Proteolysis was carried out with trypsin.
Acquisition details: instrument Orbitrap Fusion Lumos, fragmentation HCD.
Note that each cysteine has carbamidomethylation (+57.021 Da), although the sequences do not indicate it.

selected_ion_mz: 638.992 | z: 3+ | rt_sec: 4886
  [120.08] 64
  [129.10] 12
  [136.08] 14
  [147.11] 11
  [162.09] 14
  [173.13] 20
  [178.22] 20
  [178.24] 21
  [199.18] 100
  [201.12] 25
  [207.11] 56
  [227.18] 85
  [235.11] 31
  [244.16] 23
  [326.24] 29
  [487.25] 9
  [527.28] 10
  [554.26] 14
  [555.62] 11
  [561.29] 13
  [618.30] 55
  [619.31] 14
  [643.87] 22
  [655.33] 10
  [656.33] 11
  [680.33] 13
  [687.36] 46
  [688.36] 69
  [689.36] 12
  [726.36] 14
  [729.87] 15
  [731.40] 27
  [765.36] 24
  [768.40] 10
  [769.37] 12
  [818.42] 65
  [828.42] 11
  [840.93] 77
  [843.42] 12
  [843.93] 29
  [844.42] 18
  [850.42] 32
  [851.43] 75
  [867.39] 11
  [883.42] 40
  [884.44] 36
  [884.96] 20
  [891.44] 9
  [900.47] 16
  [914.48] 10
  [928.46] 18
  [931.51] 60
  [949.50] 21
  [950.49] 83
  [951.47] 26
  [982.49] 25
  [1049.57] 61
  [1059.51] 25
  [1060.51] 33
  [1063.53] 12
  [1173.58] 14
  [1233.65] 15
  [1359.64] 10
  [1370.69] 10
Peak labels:
147.11,y1 +K
244.16,y2 +P
487.25,y4 +NE
618.30,y5 +M
765.36,y6 +F
1063.53,y9 +IGQ
1233.65,y11 +GL
1370.69,y12 +H
840.93,y15(2+) +PNV
884.44,y16(2+) +S
235.11,b2 +FS
129.10,y1-H2O
207.11,a2
120.08,imm F
Candidate: FSPNVHGLIGQFMNEPK (near certain, 99%)
Calculated monoisotopic mass: 1913.9458 Da; Intensity explained: 24%; Cleavages seen: 10 of 16; Neutral mass: 1913.954 Da; Stretches of unproven order: P3-V5, G7-L8, I9-Q11, N14-E15